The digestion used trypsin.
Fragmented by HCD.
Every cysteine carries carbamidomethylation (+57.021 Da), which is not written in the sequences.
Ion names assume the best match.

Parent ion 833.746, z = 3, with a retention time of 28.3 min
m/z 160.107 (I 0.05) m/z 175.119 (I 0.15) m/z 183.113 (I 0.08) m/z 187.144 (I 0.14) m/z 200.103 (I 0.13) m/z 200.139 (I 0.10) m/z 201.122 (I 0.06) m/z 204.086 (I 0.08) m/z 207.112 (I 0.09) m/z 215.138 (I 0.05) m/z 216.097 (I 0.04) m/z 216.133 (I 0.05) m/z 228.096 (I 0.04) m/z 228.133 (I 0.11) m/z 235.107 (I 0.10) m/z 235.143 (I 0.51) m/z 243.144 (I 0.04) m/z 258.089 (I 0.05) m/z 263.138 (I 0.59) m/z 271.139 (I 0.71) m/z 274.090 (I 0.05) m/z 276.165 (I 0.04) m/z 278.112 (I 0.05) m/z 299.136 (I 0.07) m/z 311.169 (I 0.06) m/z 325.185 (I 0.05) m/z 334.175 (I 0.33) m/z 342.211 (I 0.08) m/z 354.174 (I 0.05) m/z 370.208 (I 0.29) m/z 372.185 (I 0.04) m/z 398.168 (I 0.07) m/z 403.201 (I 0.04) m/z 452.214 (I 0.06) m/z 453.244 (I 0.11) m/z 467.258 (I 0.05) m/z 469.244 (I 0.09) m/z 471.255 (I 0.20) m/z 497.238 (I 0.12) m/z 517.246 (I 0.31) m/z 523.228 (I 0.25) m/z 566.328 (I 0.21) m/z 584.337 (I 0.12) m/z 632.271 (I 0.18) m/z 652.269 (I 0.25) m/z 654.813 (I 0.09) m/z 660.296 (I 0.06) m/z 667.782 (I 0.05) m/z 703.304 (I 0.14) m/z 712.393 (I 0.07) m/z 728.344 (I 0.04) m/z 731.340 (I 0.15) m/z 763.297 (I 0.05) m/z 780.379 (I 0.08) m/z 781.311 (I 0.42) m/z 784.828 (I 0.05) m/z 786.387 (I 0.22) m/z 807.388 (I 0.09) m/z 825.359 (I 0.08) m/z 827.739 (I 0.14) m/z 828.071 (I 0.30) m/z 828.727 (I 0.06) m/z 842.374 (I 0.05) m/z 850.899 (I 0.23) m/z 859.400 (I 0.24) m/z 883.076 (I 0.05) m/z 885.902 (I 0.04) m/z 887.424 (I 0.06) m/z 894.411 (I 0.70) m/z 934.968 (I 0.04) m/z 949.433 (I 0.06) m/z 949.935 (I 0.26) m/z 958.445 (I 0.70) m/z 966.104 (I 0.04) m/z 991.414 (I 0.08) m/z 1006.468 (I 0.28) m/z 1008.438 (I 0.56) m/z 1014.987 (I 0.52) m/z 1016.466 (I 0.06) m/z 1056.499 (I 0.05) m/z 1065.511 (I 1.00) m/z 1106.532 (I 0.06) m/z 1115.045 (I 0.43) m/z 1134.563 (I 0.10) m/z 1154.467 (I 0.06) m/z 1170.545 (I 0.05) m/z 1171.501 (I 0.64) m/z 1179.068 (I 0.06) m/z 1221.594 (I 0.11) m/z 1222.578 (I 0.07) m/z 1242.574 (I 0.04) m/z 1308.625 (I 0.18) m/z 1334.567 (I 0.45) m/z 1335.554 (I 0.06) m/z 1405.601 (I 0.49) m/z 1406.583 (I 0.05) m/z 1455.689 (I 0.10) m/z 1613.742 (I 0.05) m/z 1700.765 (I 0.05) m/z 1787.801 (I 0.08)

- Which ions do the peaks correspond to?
  175.119 is y1 +R, 403.201 is y3 +NN, 517.246 is y4 +N, 632.271 is y5 +D, 731.340 is y6 +V, 859.400 is y7 +Q, 1006.468 is y8 +F, 1134.563 is y9 +K, 1221.594 is y10 +S, 1308.625 is y11 +S, 654.813 is y11 2+, 1455.689 is y12 +F, 728.344 is y12 2+, 807.388 is y14 2+ +GT, 850.899 is y15 2+ +S, 894.411 is y16 2+ +S, 958.445 is y17 2+ +Q, 1014.987 is y18 2+ +I, 1065.511 is y19 2+ +T, 1115.045 is y20 2+ +V, 1179.068 is y21 2+ +Q, 786.387 is y21 3+, 271.139 is b3 +AAQ, 370.208 is b4 +V, 471.255 is b5 +T, 584.337 is b6 +I, 712.393 is b7 +Q, 842.374 is y7-NH3, 885.902 is y16-NH3 2+, 949.433 is y17-H2O 2+, 949.935 is y17-NH3 2+, 1056.499 is y19-H2O 2+, 1106.532 is y20-NH3 2+, 453.244 is b5-H2O, 566.328 is b6-H2O, 243.144 is a3, 342.211 is a4, 827.739 is precursor-H2O 3+, 828.071 is precursor-NH3 3+, 183.113 is VT-H2O internal, 187.144 is TI-CO internal, 200.103 is AQ internal, 200.139 is QV-CO internal, 201.122 is VT internal, 207.112 is FS-CO internal, 215.138 is TI internal, 216.097 is QS internal, 216.133 is SK internal, 228.133 is QV internal, 235.107 is FS internal

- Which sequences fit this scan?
  AAQVTIQSSGTFSSKFQVDNNNR
Assignment confidence: 99%
Other candidates: none
Probable co-eluting peptide: VYAYYNLEESCTR (2+), giving 263.138 is b2, 276.165 is y2, 334.175 is b3, 497.238 is b4, 523.228 is y4, 652.269 is y5, 660.296 is b5, 781.311 is y6, 887.424 is b7, 1008.438 is y8, 1016.466 is b8, 1171.501 is y9, 1334.567 is y10, 1405.601 is y11